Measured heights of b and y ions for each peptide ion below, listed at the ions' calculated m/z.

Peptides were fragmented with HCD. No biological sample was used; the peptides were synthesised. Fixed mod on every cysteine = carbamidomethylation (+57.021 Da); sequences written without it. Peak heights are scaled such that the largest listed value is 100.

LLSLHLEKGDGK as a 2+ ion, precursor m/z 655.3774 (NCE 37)
147.113	21	y1
204.134	95	y2
227.175	86	b2
314.207	64	b3
319.161	17	y3
376.183	51	y4
442.235	89	y8^2+
498.777	13	y9^2+
504.278	60	y5
542.293	37	y10^2+
564.350	35	b5
598.835	23	y11^2+
633.320	67	y6
677.434	14	b6
746.404	100	y7
806.477	9	b7
883.463	89	y8
934.572	3	b8
996.547	14	y9
1083.579	47	y10
1106.620	13	b10
1163.642	4	b11
1196.663	5	y11

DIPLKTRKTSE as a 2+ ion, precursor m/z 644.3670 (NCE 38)
148.060	70	y1
229.118	6	b2
235.092	5	y2
326.171	5	b3
336.140	1	y3
425.243	16	y7^2+
464.235	4	y4
481.785	19	y8^2+
530.311	100	y9^2+
586.854	4	y10^2+
620.336	5	y5
721.384	33	y6
849.479	64	y7
962.563	32	y8
1059.616	47	y9

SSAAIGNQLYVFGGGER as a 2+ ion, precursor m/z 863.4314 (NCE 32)
175.071	4	b2
175.119	16	y1
246.108	36	b3
317.146	69	b4
418.204	5	y4
430.230	7	b5
475.226	24	y5
487.251	4	b6
622.294	38	y6
721.363	38	y7
884.426	51	y8
997.510	31	y9
1125.569	18	y10
1239.612	24	y11
1296.633	100	y12
1409.717	17	y13

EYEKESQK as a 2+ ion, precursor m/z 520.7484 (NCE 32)
147.113	67	y1
275.171	11	y2
293.113	23	b2
310.174	9	y5^2+
362.203	56	y3
374.695	18	y6^2+
422.156	3	b3
456.227	53	y7^2+
491.246	63	y4
619.341	83	y5
679.293	12	b5
748.384	100	y6
766.325	8	b6
894.384	12	b7
911.447	13	y7

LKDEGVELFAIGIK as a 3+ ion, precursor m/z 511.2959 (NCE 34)
147.113	25	y1
215.655	1	y4^2+
242.186	9	b2
260.197	13	y2
317.218	61	y3
321.676	2	b6^2+
324.708	8	y6^2+
357.213	8	b3
381.250	2	y7^2+
386.198	4	b7^2+
430.302	51	y4
442.740	1	b8^2+
486.256	5	b4
501.340	80	y5
543.277	18	b5
642.346	24	b6
648.408	100	y6
709.898	1	y13^2+
761.492	36	y7
771.388	35	b7
884.472	11	b8
890.535	15	y8
1031.541	2	b9
1102.578	2	b10

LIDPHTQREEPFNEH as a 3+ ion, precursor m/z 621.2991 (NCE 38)
156.077	100	y1
227.175	13	b2
285.119	10	y2
322.145	2	y5^2+
342.202	6	b3
399.162	10	y3
451.188	1	y7^2+
546.231	3	y4
593.268	2	y9^2+
643.283	13	y5
643.792	12	y10^2+
712.321	11	y11^2+
760.847	16	y12^2+
772.326	1	y6
818.361	1	y13^2+
1057.470	1	y8
1185.528	2	y9
1286.576	6	y10
1423.635	1	y11

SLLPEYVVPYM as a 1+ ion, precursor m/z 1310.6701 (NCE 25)
314.207	5	b3
410.174	30	y3
509.243	25	y4
540.303	6	b5
703.366	20	b6
802.435	82	b7
901.503	100	b8
997.470	17	y8
998.556	4	b9
1161.619	3	b10

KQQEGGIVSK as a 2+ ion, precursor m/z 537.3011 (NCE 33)
147.113	100	y1
234.145	86	y2
464.248	4	b9^2+
840.457	87	b8
927.489	44	b9
945.500	17	y9

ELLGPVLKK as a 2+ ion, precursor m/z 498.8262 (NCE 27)
147.113	14	y1
243.134	55	b2
275.208	11	y2
292.710	8	y5^2+
321.221	14	y6^2+
356.218	5	b3
377.763	38	y7^2+
388.292	10	y3
413.239	1	b4
434.305	14	y8^2+
487.360	3	y4
584.413	35	y5
609.361	2	b6
641.434	100	y6
722.445	2	b7
754.519	90	y7
850.540	3	b8
867.603	2	y8